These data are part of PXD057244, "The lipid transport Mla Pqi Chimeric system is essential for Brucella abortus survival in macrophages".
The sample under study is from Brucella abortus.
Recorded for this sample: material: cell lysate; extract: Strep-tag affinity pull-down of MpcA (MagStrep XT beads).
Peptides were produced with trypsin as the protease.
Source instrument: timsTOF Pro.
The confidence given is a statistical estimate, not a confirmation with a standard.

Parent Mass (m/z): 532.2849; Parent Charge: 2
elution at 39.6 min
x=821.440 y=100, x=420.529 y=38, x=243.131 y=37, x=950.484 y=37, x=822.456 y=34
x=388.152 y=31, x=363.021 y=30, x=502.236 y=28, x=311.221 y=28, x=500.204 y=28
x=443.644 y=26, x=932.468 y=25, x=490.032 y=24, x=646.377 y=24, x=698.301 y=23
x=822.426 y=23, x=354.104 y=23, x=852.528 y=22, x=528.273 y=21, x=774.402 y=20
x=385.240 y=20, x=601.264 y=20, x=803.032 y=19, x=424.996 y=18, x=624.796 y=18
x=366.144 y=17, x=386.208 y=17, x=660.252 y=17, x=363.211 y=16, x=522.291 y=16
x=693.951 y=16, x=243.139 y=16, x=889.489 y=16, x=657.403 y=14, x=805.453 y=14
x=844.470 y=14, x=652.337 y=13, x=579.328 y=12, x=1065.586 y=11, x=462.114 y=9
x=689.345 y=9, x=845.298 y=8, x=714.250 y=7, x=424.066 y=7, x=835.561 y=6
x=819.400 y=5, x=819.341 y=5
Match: IEGLEFLDK (0.98)
Chemical formula: C49H78N10O16; Calculated mass: 1062.5597 Da; Share of listed intensity explained: 23%; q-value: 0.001; Species: Brucella abortus; Precursor neutral mass: 1062.555 Da; Residues whose order the peaks leave open: G3-E5, L7-K9
Identified fragments:
x=821.440 y=100 y7, x=420.529 y=38 ?, x=243.131 y=37 b2, x=950.484 y=37 y8, x=822.456 y=34 ?
x=388.152 y=31 ?, x=363.021 y=30 ?, x=502.236 y=28 ?, x=311.221 y=28 ?, x=500.204 y=28 ?
x=443.644 y=26 ?, x=932.468 y=25 y8-H2O, x=490.032 y=24 ?, x=646.377 y=24 ?, x=698.301 y=23 ?
x=822.426 y=23 ?, x=354.104 y=23 ?, x=852.528 y=22 ?, x=528.273 y=21 ?, x=774.402 y=20 ?
x=385.240 y=20 ?, x=601.264 y=20 ?, x=803.032 y=19 ?, x=424.996 y=18 ?, x=624.796 y=18 ?
x=366.144 y=17 ?, x=386.208 y=17 ?, x=660.252 y=17 ?, x=363.211 y=16 ?, x=522.291 y=16 y4
x=693.951 y=16 ?, x=243.139 y=16 ?, x=889.489 y=16 ?, x=657.403 y=14 ?, x=805.453 y=14 ?
x=844.470 y=14 ?, x=652.337 y=13 ?, x=579.328 y=12 ?, x=1065.586 y=11 ?, x=462.114 y=9 ?
x=689.345 y=9 b6, x=845.298 y=8 ?, x=714.250 y=7 ?, x=424.066 y=7 ?, x=835.561 y=6 ?
x=819.400 y=5 ?, x=819.341 y=5 ?